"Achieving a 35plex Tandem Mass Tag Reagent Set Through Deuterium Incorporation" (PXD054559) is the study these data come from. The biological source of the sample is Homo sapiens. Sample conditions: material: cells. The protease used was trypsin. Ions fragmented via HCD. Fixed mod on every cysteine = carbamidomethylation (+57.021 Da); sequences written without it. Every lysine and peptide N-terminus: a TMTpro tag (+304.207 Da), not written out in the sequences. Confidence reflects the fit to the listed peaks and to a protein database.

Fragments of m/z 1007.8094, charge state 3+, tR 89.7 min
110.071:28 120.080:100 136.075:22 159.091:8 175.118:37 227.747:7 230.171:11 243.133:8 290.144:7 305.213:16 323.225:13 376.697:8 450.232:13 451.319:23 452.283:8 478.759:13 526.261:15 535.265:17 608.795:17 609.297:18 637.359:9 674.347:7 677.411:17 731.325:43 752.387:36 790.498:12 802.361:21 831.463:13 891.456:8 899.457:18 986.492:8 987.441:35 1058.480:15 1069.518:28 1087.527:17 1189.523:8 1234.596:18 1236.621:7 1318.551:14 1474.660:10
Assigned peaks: y1 175.118 | y2 290.144 | y6 731.325 | y7 802.361 | y9 987.441 | y10 1058.480 | y11 1189.523 | y12 1318.551 | y14 1474.660 | b1 452.283 | b3 637.359 | b4 752.387 | b5 899.457 | b6 986.492 | b7 1087.527 | b8 1234.596 | b7-H2O 1069.518 | internal LE 243.133 | immonium F 120.080 | whole tag 305.213
Peptide: FGQDFSTFLEAGVEMAGQAPSQEDR
Estimated probability: 0.99
Close rivals: -
Molecular formula: C125[13C]7H198N32[15N]2O45S
Calculated monoisotopic mass: 3020.4147 Da
Precursor error: -2.7 ppm
Backbone bonds with an ion: 16 of 24
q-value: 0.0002
Protein: Talin-1 (TLN1, Q9Y490)
Precursor neutral mass: 3020.406 Da
Stretches of unproven order: G2-Q3, L9-A11, G12-V13, G17-Q18, P20-E23